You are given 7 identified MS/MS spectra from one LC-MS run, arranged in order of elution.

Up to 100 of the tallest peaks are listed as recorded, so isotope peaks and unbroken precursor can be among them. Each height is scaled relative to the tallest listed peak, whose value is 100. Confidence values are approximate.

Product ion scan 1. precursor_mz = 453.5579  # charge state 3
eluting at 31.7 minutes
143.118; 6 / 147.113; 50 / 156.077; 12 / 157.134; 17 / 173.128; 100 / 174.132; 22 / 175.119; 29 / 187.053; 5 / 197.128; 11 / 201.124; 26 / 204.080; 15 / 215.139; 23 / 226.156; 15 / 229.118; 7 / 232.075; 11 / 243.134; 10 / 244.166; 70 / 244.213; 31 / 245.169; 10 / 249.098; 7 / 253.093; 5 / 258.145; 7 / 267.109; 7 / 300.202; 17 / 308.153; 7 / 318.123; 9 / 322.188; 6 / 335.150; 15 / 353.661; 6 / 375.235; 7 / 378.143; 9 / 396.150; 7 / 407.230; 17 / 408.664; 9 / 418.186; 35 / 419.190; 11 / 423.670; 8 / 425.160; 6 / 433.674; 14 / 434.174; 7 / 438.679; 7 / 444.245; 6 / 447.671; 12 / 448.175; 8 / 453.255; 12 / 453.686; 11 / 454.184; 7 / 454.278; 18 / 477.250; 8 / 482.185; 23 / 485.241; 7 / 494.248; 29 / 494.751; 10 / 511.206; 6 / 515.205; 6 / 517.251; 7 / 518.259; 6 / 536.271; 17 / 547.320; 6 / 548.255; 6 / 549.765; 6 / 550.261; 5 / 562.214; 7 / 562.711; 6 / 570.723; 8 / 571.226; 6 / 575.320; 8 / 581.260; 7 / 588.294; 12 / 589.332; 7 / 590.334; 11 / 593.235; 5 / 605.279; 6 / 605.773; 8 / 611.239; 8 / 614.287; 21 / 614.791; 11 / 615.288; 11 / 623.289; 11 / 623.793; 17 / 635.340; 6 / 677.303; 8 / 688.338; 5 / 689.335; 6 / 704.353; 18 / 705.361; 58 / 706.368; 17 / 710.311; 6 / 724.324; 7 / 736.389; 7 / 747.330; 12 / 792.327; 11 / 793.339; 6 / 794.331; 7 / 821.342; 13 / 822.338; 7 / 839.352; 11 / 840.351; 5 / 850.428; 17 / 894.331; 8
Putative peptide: IEEHNTVEYPK
Estimated probability: 0.99
Peak assignments:
147.113	y1
215.139	a2
226.156	y2-H2O
243.134	b2
244.166	y2
245.169	y2 M+1
353.661	b6-H2O(2+)
378.143	int EEH-H2O
396.150	int EEH
407.230	y3
485.241	y8-H2O(2+)
494.248	y8(2+)
494.751	y8(2+) M+1
518.259	y4-H2O
536.271	y4
549.765	y9-H2O(2+)
614.287	y10-H2O(2+)
614.791	y10-H2O(2+) M+1
615.288	y10-H2O(2+) M+2
635.340	y5
724.324	b6
736.389	y6
850.428	y7

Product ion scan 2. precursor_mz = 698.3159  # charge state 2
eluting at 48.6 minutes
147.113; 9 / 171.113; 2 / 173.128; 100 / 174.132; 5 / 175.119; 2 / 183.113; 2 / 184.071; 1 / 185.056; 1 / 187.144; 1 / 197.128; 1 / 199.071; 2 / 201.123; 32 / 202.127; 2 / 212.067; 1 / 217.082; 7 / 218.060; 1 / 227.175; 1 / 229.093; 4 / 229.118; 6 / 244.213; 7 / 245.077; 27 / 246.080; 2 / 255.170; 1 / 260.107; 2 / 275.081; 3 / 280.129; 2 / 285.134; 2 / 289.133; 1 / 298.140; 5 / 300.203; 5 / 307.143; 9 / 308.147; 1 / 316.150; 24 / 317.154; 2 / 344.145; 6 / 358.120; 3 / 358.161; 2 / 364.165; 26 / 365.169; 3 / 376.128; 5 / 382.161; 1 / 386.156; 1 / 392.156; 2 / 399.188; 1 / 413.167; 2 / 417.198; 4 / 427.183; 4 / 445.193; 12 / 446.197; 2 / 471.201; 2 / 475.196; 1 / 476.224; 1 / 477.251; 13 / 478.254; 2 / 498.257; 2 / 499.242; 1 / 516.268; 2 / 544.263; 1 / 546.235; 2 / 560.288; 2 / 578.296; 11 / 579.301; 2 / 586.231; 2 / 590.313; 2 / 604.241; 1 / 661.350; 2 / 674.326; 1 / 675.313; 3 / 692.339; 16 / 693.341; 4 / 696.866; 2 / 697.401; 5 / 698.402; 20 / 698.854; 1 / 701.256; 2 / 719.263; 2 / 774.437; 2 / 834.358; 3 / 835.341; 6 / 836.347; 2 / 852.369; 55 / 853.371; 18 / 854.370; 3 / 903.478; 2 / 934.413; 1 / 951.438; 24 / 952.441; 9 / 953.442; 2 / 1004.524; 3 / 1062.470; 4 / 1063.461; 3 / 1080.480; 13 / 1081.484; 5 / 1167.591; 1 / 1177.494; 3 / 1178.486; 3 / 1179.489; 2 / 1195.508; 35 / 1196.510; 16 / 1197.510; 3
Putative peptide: SLDEVC[+57.0215]NTLGC[+57.0215]K
Estimated probability: 0.99
Peak assignments:
147.113	y1
171.113	int LG
173.128	a2
174.132	a2 M+1
183.113	b2-H2O
201.123	b2
202.127	b2 M+1
217.082	int DE-CO
218.060	int GC[+57.0215]
229.118	int LD
245.077	int DE
246.080	int DE M+1
260.107	int VC[+57.0215]
275.081	int C[+57.0215]N
289.133	y2-H2O
298.140	b3-H2O
307.143	y2
308.147	y2 M+1
316.150	b3
317.154	b3 M+1
344.145	int DEV
358.120	int C[+57.0215]NT-H2O
358.161	int LDE
364.165	y3
365.169	y3 M+1
376.128	int C[+57.0215]NT
417.198	a4
427.183	b4-H2O
445.193	b4
446.197	b4 M+1
475.196	int VC[+57.0215]NT
476.224	y8(2+)
477.251	y4
478.254	y4 M+1
516.268	a5
544.263	b5
560.288	y5-H2O
578.296	y5
579.301	y5 M+1
674.326	y6-H2O
675.313	y6-NH3
692.339	y6
693.341	y6 M+1
834.358	y7-H2O
835.341	y7-NH3
836.347	y7-NH3 M+1
852.369	y7
853.371	y7 M+1
854.370	y7 M+2
934.413	y8-NH3
951.438	y8
952.441	y8 M+1
953.442	y8 M+2
1062.470	y9-H2O
1080.480	y9
1081.484	y9 M+1
1177.494	y10-H2O
1178.486	y10-NH3
1179.489	y10-NH3 M+1
1195.508	y10
1196.510	y10 M+1
1197.510	y10 M+2

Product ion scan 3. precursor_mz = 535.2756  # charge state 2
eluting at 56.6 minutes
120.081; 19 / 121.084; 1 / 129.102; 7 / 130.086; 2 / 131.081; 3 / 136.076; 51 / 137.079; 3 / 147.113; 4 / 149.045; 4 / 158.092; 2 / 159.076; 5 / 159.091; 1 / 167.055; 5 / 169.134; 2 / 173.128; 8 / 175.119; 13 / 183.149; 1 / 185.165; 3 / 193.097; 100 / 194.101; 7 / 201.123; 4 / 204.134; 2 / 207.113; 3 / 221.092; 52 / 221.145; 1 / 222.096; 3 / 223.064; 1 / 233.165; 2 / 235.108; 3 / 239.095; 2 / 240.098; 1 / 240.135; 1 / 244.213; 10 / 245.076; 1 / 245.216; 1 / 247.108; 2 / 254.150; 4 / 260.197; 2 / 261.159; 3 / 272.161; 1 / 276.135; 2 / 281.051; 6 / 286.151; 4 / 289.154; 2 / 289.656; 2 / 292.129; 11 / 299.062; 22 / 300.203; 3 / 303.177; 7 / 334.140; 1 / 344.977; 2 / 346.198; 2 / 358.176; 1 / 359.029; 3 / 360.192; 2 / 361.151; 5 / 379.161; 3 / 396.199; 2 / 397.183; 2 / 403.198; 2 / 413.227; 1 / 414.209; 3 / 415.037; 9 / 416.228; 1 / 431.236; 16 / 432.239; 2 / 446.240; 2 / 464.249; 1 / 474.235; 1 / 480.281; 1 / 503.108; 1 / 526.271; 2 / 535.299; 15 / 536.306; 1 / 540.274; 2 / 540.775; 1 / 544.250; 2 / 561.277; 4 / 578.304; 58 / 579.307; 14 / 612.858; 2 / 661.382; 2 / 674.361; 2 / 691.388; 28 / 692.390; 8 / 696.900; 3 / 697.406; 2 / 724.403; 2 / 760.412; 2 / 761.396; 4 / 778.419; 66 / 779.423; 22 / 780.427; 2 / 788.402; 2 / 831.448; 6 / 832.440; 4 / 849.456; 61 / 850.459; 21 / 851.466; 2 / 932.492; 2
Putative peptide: GYASLFQQR
Estimated probability: 0.99
Peak assignments:
120.081	F immonium
121.084	F immonium M+1
131.081	int AS-CO
136.076	Y immonium
137.079	Y immonium M+1
158.092	y1-NH3
159.076	int AS
173.128	int SL-CO
175.119	y1
193.097	a2
194.101	a2 M+1
201.123	int SL
207.113	int YA-CO
221.092	b2
222.096	b2 M+1
233.165	int LF-CO
235.108	int YA
254.150	int ASL-H2O
261.159	int LF
272.161	int ASL
276.135	int FQ
286.151	y2-NH3
292.129	b3
303.177	y2
346.198	y5(2+)
361.151	b4-H2O
379.161	b4
413.227	y3-H2O
414.209	y3-NH3
416.228	y7-H2O(2+)
431.236	y3
432.239	y3 M+1
474.235	b5-H2O
526.271	parent-H2O(2+)
561.277	y4-NH3
578.304	y4
579.307	y4 M+1
674.361	y5-NH3
691.388	y5
692.390	y5 M+1
760.412	y6-H2O
761.396	y6-NH3
778.419	y6
779.423	y6 M+1
780.427	y6 M+2
831.448	y7-H2O
849.456	y7
850.459	y7 M+1
851.466	y7 M+2

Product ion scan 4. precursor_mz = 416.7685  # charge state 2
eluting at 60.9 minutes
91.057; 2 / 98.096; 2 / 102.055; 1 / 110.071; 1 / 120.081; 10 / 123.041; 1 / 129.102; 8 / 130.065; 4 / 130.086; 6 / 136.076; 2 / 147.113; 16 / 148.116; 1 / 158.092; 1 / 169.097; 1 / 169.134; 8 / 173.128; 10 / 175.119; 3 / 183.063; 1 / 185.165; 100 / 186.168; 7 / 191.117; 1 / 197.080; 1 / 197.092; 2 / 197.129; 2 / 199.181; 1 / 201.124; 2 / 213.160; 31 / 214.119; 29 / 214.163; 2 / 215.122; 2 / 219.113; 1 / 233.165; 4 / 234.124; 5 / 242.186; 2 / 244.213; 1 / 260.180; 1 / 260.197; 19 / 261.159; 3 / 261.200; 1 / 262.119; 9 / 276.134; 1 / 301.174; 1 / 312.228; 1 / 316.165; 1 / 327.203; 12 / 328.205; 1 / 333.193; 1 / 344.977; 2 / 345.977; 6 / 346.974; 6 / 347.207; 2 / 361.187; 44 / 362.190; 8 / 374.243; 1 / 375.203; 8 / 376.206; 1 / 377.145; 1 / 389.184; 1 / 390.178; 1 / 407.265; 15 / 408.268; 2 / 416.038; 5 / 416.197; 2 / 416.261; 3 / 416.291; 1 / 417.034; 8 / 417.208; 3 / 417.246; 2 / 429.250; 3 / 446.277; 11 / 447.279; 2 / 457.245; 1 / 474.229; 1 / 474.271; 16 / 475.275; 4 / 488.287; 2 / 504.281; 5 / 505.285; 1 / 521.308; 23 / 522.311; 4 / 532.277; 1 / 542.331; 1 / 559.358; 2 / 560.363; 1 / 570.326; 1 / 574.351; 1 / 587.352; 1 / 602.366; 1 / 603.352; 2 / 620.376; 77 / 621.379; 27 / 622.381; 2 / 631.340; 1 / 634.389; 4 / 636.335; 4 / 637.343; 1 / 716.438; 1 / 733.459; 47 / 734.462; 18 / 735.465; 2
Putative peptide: VLVNFIK
Estimated probability: 0.99
Peak assignments:
120.081	F immonium
129.102	y1-H2O
130.086	y1-NH3
147.113	y1
148.116	y1 M+1
185.165	a2
186.168	a2 M+1
213.160	b2
214.119	int VN
214.163	b2 M+1
215.122	int VN M+1
234.124	int NF-CO
242.186	y2-H2O
260.197	y2
261.159	y4(2+)
261.200	y2 M+1
262.119	int NF
312.228	b3
327.203	int LVN
328.205	int LVN M+1
361.187	int VNF
362.190	int VNF M+1
375.203	int NFI
376.206	int NFI M+1
407.265	y3
408.268	y3 M+1
474.271	int LVNF
475.275	int LVNF M+1
504.281	y4-NH3
505.285	y4-NH3 M+1
521.308	y4
522.311	y4 M+1
603.352	y5-NH3
620.376	y5
621.379	y5 M+1
622.381	y5 M+2
716.438	y6-NH3
733.459	y6
734.462	y6 M+1
735.465	y6 M+2

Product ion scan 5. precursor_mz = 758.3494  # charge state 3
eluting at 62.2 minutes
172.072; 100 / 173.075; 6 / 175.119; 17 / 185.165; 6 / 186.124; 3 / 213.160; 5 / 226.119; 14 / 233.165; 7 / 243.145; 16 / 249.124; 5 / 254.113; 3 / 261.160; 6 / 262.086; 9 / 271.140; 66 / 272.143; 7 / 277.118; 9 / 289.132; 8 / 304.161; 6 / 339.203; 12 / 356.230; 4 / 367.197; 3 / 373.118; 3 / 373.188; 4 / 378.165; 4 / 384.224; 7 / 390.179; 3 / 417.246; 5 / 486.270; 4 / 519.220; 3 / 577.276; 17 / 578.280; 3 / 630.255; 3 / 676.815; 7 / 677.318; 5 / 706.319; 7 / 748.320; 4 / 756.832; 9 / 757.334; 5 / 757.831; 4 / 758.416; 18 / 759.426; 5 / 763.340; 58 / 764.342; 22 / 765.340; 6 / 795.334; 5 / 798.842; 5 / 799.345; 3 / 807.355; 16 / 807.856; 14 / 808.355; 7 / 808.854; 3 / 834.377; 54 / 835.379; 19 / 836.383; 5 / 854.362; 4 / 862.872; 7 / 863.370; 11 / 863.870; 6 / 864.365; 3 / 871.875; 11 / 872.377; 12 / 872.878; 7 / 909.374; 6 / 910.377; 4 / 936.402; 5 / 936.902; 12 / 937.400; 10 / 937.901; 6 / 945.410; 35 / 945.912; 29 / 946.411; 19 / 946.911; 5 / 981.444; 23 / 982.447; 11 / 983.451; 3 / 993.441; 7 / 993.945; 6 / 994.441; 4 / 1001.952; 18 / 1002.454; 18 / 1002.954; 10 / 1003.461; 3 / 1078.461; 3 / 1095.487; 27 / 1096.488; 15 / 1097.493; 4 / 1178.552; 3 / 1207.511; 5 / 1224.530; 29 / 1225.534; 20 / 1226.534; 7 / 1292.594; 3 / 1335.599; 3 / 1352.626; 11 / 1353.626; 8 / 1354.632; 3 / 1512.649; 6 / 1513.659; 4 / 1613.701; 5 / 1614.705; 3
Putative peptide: GNVLFETC[+57.0215]KENFAGEC[+57.0215]LER
Estimated probability: 0.99
Peak assignments:
172.072	b2
173.075	b2 M+1
175.119	y1
185.165	int VL-CO
213.160	int VL
233.165	int LF-CO
243.145	a3
249.124	int FE-CO
254.113	b3-NH3
261.160	int LF
262.086	int TC[+57.0215]
271.140	b3
272.143	b3 M+1
277.118	int FE
289.132	int C[+57.0215]K
304.161	y2
356.230	a4
367.197	b4-NH3
378.165	int FET
384.224	b4
390.179	int TC[+57.0215]K
417.246	y3
519.220	int ETC[+57.0215]K
577.276	y4
578.280	y4 M+1
676.815	y11(2+)
677.318	y11(2+) M+1
706.319	y5
748.320	y12-NH3(2+)
763.340	y6
764.342	y6 M+1
765.340	y6 M+2
798.842	y13-NH3(2+)
799.345	y13-NH3(2+) M+1
807.355	y13(2+)
807.856	y13(2+) M+1
808.355	y13(2+) M+2
808.854	y13(2+) M+3
834.377	y7
835.379	y7 M+1
836.383	y7 M+2
862.872	y14-H2O(2+)
863.370	y14-NH3(2+)
863.870	y14-NH3(2+) M+1
864.365	y14-NH3(2+) M+2
871.875	y14(2+)
872.377	y14(2+) M+1
872.878	y14(2+) M+2
936.402	y15-H2O(2+)
936.902	y15-NH3(2+)
937.400	y15-NH3(2+) M+1
937.901	y15-NH3(2+) M+2
945.410	y15(2+)
945.912	y15(2+) M+1
946.411	y15(2+) M+2
946.911	y15(2+) M+3
981.444	y8
982.447	y8 M+1
983.451	y8 M+2
993.441	y16-NH3(2+)
993.945	y16-NH3(2+) M+1
994.441	y16-NH3(2+) M+2
1001.952	y16(2+)
1002.454	y16(2+) M+1
1002.954	y16(2+) M+2
1003.461	y16(2+) M+3
1078.461	y9-NH3
1095.487	y9
1096.488	y9 M+1
1097.493	y9 M+2
1178.552	b10
1207.511	y10-NH3
1224.530	y10
1225.534	y10 M+1
1226.534	y10 M+2
1292.594	b11
1335.599	y11-NH3
1352.626	y11
1353.626	y11 M+1
1354.632	y11 M+2
1512.649	y12
1513.659	y12 M+1
1613.701	y13
1614.705	y13 M+1

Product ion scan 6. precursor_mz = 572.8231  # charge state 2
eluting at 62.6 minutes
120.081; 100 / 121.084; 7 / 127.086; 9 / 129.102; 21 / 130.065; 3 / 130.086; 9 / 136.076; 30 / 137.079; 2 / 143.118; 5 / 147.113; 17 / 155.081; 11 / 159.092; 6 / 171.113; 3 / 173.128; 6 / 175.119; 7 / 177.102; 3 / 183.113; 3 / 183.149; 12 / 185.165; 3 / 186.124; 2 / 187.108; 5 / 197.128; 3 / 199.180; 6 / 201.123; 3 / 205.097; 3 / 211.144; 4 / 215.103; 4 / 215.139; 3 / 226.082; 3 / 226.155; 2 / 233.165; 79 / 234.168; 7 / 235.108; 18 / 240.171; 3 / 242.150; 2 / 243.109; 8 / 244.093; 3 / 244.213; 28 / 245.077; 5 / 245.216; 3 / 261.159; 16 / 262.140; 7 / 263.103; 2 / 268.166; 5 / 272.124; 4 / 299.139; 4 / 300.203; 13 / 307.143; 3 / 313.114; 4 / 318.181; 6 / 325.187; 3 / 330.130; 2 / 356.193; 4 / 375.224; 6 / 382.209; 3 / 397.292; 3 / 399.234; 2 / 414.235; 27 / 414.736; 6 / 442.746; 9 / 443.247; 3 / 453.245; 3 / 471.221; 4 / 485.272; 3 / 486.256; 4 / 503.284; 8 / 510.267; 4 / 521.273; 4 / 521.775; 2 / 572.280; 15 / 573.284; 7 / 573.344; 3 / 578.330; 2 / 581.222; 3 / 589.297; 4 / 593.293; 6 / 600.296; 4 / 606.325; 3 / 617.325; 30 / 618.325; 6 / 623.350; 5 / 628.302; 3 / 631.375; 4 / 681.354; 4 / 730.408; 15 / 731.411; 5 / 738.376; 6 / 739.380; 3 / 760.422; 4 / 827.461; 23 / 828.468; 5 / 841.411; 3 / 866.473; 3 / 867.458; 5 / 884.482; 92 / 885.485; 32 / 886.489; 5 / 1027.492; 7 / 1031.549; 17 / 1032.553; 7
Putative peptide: LFGPINQLDK
Estimated probability: 0.99
Peak assignments:
120.081	F immonium
121.084	F immonium M+1
127.086	int GP-CO
129.102	y1-H2O
130.086	y1-NH3
147.113	y1
155.081	int GP
177.102	int FG-CO
183.149	int PI-CO
205.097	int FG
211.144	int PI
233.165	a2
234.168	a2 M+1
242.150	int QL
243.109	int NQ
261.159	b2
262.140	y2
268.166	int GPI
318.181	b3
325.187	int PIN
356.193	int INQ
375.224	y3
382.209	int GPIN
414.235	y7(2+)
414.736	y7(2+) M+1
442.746	y8(2+)
443.247	y8(2+) M+1
453.245	int PINQ
471.221	int NQLD
485.272	y4-H2O
486.256	y4-NH3
503.284	y4
600.296	y5-NH3
617.325	y5
618.325	y5 M+1
681.354	int PINQLD
730.408	y6
731.411	y6 M+1
827.461	y7
828.468	y7 M+1
866.473	b8-NH3
867.458	y8-NH3
884.482	y8
885.485	y8 M+1
886.489	y8 M+2
1031.549	y9
1032.553	y9 M+1

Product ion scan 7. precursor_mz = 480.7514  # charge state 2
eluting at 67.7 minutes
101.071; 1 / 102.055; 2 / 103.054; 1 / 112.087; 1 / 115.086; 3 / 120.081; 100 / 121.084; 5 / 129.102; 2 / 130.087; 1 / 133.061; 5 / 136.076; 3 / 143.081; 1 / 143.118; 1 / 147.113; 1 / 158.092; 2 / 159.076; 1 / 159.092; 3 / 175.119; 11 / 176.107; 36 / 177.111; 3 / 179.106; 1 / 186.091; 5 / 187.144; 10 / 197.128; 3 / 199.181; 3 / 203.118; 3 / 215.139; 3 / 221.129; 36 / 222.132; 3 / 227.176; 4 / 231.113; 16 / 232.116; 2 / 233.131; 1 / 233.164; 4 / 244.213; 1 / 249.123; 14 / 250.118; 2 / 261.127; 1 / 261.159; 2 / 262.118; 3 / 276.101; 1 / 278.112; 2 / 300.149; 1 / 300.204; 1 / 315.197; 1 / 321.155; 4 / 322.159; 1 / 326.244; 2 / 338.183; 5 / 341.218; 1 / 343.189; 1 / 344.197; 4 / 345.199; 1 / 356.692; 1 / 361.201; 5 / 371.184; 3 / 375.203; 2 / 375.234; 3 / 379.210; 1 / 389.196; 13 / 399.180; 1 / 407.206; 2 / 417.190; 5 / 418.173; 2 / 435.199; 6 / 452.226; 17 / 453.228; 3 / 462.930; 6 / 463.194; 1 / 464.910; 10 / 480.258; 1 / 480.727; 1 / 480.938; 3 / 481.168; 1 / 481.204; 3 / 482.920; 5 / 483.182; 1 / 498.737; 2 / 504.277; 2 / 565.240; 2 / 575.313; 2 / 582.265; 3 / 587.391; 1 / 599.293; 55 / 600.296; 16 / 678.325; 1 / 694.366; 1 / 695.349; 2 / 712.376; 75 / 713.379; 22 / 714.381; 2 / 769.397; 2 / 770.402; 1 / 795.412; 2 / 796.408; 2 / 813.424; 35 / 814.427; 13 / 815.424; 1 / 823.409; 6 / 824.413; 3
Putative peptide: FTLFNYR
Estimated probability: 0.99
Peak assignments:
112.087	R-NH3 immonium
120.081	F immonium
121.084	F immonium M+1
136.076	Y immonium
158.092	y1-NH3
175.119	y1
187.144	int TL-CO
197.128	int TL-H2O
215.139	int TL
221.129	a2
222.132	a2 M+1
231.113	b2-H2O
232.116	b2-H2O M+1
233.164	int LF-CO
249.123	b2
250.118	int NY-CO
261.159	int LF
262.118	int FN
278.112	int NY
300.149	y4(2+)
321.155	y2-NH3
322.159	y2-NH3 M+1
338.183	y2
344.197	b3-H2O
345.199	b3-H2O M+1
356.692	y5(2+)
375.203	int LFN
435.199	y3-NH3
452.226	y3
453.228	y3 M+1
582.265	y4-NH3
599.293	y4
600.296	y4 M+1
695.349	y5-NH3
712.376	y5
713.379	y5 M+1
714.381	y5 M+2
795.412	y6-H2O
813.424	y6
814.427	y6 M+1
815.424	y6 M+2

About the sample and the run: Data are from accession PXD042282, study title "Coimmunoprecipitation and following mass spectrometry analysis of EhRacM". organism=Entamoeba histolytica HM-1:IMSS. Recorded for this sample: strain: HM-1:IMSS; material: trophozoites; genotype: HA-EhRacM overexpression; treatment: DSP crosslinking; medium: BIS medium; extract: anti-HA co-immunoprecipitation eluate. Enzyme: trypsin. Acquisition was done on Orbitrap Fusion Lumos.